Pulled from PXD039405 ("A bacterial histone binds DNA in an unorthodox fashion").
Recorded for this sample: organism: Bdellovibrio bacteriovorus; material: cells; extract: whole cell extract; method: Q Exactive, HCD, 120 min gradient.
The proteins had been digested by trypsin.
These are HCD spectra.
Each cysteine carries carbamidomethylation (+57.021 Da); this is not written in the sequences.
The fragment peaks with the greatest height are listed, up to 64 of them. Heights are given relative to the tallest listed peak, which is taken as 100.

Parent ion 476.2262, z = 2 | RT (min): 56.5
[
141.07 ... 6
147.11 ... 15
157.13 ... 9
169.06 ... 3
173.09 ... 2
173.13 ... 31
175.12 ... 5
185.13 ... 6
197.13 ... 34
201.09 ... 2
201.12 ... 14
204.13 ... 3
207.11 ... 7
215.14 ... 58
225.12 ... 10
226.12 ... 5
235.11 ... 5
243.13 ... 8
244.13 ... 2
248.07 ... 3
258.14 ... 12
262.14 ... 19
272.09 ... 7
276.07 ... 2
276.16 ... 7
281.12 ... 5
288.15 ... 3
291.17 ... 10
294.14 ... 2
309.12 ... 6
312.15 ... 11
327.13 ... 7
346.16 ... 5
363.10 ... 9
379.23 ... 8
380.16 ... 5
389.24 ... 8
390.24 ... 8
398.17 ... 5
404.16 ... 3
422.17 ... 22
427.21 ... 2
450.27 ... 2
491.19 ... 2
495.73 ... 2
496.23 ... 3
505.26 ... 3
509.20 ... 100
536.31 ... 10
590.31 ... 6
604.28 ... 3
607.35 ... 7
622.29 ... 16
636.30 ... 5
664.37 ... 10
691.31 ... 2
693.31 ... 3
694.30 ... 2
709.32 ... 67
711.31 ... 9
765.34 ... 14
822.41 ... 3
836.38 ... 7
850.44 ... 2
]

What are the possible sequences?
ELSLSCDK
Match confidence: confident, 99%

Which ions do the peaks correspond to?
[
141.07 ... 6 unknown
147.11 ... 15 y1
157.13 ... 9 unknown
169.06 ... 3 unknown
173.09 ... 2 unknown
173.13 ... 31 internal LS-CO
175.12 ... 5 unknown
185.13 ... 6 unknown
197.13 ... 34 unknown
201.09 ... 2 unknown
201.12 ... 14 internal LS
204.13 ... 3 unknown
207.11 ... 7 unknown
215.14 ... 58 a2
225.12 ... 10 b2-H2O
226.12 ... 5 unknown
235.11 ... 5 unknown
243.13 ... 8 b2
244.13 ... 2 y2-H2O
248.07 ... 3 internal SC
258.14 ... 12 unknown
262.14 ... 19 y2
272.09 ... 7 unknown
276.07 ... 2 internal CD
276.16 ... 7 unknown
281.12 ... 5 unknown
288.15 ... 3 internal SLS
291.17 ... 10 unknown
294.14 ... 2 unknown
309.12 ... 6 unknown
312.15 ... 11 b3-H2O
327.13 ... 7 unknown
346.16 ... 5 y6-H2O^2+
363.10 ... 9 internal SCD
379.23 ... 8 unknown
380.16 ... 5 unknown
389.24 ... 8 unknown
390.24 ... 8 unknown
398.17 ... 5 unknown
404.16 ... 3 y3-H2O
422.17 ... 22 y3
427.21 ... 2 unknown
450.27 ... 2 unknown
491.19 ... 2 y4-H2O
495.73 ... 2 unknown
496.23 ... 3 unknown
505.26 ... 3 unknown
509.20 ... 100 y4
536.31 ... 10 unknown
590.31 ... 6 unknown
604.28 ... 3 y5-H2O
607.35 ... 7 unknown
622.29 ... 16 y5
636.30 ... 5 unknown
664.37 ... 10 unknown
691.31 ... 2 y6-H2O
693.31 ... 3 unknown
694.30 ... 2 unknown
709.32 ... 67 y6
711.31 ... 9 unknown
765.34 ... 14 unknown
822.41 ... 3 unknown
836.38 ... 7 unknown
850.44 ... 2 unknown
]
Further peaks fit a co-eluting peptide: EGTGAFIEK (2+), giving y2 276.16, y3 389.24, y4 536.31, y5 607.35, y6 664.37